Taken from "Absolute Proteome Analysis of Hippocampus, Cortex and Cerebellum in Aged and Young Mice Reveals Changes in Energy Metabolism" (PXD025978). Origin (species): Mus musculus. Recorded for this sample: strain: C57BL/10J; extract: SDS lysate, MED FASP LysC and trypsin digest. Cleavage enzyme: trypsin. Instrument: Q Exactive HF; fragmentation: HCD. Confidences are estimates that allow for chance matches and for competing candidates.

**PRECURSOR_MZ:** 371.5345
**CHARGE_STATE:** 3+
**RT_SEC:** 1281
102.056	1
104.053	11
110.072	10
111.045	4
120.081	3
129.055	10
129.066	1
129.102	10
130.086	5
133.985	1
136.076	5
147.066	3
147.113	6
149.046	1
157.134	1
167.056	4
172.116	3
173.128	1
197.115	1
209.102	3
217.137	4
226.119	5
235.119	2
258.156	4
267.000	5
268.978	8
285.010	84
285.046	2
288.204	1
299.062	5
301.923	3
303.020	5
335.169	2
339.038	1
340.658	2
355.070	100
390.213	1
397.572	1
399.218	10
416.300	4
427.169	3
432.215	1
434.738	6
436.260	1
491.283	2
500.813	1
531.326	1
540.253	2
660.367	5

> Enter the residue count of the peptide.
9 residues long.

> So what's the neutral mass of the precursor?
1111.582 Da, from (m/z − 1.00728) × 3.

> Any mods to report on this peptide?
Negative.

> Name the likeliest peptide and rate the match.
MLAHEDLRK (99%)

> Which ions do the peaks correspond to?
imm E	102.056
imm M	104.053
imm H	110.072
y1-H2O	129.102
y1-NH3	130.086
y1	147.113
a2	217.137
y6-H2O²⁺	390.213
y6²⁺	399.218
y3	416.300
y7²⁺	434.738
y8²⁺	491.283
y4	531.326
y5	660.367

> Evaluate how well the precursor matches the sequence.
A theoretical m/z of 371.5342 puts the error at +0.8 ppm.

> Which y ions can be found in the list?
y1, y3, y4, y5, y6, y7 and y8.